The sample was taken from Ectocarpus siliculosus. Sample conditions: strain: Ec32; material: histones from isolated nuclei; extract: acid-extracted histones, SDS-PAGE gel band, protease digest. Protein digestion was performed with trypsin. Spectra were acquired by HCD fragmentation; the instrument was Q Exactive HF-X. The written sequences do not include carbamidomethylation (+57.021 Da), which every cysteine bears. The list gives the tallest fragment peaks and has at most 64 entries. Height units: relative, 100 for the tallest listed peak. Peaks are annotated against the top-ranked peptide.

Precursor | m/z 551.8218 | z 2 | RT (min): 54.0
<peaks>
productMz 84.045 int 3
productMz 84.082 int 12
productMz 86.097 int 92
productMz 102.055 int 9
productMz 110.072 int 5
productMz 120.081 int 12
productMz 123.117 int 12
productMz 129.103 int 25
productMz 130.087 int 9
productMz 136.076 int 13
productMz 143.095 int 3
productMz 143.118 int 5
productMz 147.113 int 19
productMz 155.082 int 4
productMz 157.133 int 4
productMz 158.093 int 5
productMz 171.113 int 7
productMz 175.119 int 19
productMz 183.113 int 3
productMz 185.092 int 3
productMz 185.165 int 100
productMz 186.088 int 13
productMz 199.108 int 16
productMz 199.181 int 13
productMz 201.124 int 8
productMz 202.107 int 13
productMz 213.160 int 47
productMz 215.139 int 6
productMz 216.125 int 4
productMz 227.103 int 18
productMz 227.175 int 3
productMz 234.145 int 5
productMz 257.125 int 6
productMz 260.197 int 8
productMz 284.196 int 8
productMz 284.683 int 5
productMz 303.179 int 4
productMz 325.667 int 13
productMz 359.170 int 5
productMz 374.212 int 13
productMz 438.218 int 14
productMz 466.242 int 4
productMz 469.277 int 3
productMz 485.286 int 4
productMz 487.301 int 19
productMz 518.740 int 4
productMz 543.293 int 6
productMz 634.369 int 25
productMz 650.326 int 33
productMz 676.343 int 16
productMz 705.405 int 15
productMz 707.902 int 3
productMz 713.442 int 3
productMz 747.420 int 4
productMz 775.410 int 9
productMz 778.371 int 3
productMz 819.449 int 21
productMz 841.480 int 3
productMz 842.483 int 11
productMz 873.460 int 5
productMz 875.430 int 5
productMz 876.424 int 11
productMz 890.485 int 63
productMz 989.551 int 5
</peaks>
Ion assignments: imm Q-NH3 84.05, imm L/I 86.10, imm F 120.08, int(VA-CO) 143.12, y1-NH3 158.09, int(VA) 171.11, y1 175.12, a2 185.17, int(AN) 186.09, b2 213.16, int(ANA) 257.13, b3 284.20, y2 303.18, y3 374.21, b5 469.28, y4 487.30, y5 634.37, y6 705.41, y7 819.45, y8-NH3 873.46, y8 890.49, y9 989.55
Peptide matches: {"LVANAFLAQR": "99%"}
Mods: none; Error: -0.4 ppm; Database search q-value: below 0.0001; Protein match: UDP-glucose 6-dehydrogenase (UGD, D7FGR7); Residues: 211-220; Protein's organism: Ectocarpus siliculosus